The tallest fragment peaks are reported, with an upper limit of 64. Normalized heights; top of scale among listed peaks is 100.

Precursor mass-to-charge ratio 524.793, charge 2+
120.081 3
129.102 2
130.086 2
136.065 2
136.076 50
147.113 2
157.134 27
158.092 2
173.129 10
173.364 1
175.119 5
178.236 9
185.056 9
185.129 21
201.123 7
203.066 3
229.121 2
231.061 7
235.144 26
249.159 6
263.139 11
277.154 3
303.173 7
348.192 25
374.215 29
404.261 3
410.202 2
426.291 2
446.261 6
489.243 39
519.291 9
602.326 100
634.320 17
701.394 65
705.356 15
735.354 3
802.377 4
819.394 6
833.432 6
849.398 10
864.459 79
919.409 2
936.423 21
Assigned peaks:
136.076 → imm. Y
157.134 → a(2)
158.092 → y(1)-NH3
175.119 → y(1)
185.129 → b(2)
201.123 → internal LD-CO
229.121 → internal LD
235.144 → internal YV-CO
249.159 → internal LY-CO
263.139 → internal YV
277.154 → internal LY
348.192 → b(3)
374.215 → y(4)
489.243 → y(5)
602.326 → y(6)
701.394 → y(7)
864.459 → y(8)
Proposed peptide: ALYVLDAAGR
Match confidence: very strong
Modifications: none; Chemical formula: C47H77N13O14; Calculated mass: 1047.5713 Da; Backbone bonds with an ion: 6 of 9; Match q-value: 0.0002; Observed mass: 1047.571 Da; Order taken from the database: A1-L2, A7-G9

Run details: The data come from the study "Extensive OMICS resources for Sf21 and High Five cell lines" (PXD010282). The study's record names Spodoptera frugiperda and Trichoplusia ni. Proteins were digested with trypsin. Processing: isotope clusters collapsed and converted to charge 1; other peaks left as measured.